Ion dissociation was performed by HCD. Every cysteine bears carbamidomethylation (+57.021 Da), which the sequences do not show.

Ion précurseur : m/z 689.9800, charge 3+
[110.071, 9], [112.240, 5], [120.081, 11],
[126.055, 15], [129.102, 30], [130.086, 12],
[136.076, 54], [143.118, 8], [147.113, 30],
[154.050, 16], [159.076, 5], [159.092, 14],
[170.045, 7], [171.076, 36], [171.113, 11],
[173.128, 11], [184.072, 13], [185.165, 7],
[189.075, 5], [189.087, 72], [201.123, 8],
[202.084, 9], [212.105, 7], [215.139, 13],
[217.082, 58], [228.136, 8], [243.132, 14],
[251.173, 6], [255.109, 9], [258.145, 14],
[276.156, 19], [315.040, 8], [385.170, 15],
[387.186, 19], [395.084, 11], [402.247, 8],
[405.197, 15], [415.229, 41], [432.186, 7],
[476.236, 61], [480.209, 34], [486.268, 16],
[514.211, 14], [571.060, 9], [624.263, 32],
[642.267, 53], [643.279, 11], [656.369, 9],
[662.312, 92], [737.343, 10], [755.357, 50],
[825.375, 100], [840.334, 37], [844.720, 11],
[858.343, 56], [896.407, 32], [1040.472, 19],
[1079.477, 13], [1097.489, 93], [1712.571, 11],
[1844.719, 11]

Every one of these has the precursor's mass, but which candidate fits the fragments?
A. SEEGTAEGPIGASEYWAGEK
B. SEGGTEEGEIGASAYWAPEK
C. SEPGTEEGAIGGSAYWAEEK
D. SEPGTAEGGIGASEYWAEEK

Option C: SEPGTEEGAIGGSAYWAEEK.

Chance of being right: 90%
Matched peaks:
mz,ion
147.113,y1
276.156,y2
405.197,y3
476.236,y4
662.312,y5
825.375,y6
896.407,y7
1040.472,y9
1097.489,y10
217.082,b2
858.343,b9
129.102,y1-H2O
130.086,y1-NH3
258.145,y2-H2O
387.186,y3-H2O
1079.477,y10-H2O
840.334,b9-H2O
189.087,a2
143.118,int IG-CO
159.076,int GT
171.113,int IG
184.072,int GGS-H2O
202.084,int GGS
228.136,int IGG
385.170,int EPGT
514.211,int PGTEE
136.076,Imm-Y
159.092,Imm-W